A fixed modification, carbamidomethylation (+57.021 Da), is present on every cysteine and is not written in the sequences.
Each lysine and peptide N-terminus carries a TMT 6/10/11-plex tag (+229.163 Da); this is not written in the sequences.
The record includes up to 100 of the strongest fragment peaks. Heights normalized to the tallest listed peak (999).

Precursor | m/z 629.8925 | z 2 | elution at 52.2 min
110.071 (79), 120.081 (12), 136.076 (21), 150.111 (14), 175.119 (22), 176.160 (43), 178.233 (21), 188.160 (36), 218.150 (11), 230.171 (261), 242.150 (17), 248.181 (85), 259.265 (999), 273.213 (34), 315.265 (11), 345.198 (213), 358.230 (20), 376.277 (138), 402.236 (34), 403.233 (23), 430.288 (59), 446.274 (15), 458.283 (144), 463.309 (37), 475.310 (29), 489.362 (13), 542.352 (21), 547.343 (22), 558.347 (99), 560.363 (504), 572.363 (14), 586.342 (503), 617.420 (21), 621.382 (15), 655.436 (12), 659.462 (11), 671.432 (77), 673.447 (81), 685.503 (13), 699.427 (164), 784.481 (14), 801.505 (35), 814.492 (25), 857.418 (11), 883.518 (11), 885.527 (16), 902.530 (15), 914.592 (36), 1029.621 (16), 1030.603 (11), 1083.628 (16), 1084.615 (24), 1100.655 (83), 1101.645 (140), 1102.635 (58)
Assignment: DLQIPSK
Estimated probability: 0.99
Modified residues: only the fixed ones
Monoisotopic mass: 1257.7698 Da
Matched intensity: 55%
Bond coverage: 6 of 6
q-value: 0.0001
From protein: UPF0702 transmembrane protein YetF (yetF, O31533)
Measured neutral mass: 1257.770 Da
Explained peaks: 230.171 tag ion, 242.150 LQ internal, 345.198 b1+, 376.277 y1+, 430.288 a2+, 458.283 b2+, 463.309 y2+, 542.352 y3-H2O+, 558.347 a3+, 560.363 y3+, 586.342 b3+, 621.382 precursor-NH3++, 655.436 y4-H2O+, 671.432 a4+, 673.447 y4+, 699.427 b4+, 784.481 y5-NH3+, 801.505 y5+, 883.518 b6+, 914.592 y6+
Probable second peptide in the scan: QTIIEAVTR [z=2] - 175.119 y1+, 446.274 y4+, 572.363 b3+, 814.492 b5+, 885.527 b6+, 902.530 y8+

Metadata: The sample material stems from Bacillus subtilis PY79. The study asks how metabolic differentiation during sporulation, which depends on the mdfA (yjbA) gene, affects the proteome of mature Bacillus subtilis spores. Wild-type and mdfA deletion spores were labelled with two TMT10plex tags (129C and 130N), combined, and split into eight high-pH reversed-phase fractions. Recorded for this sample: strain: PY79; material: mature spores; extract: high pH reversed-phase peptide fraction; fraction: 5. Digest: trypsin. Measured on Orbitrap Fusion.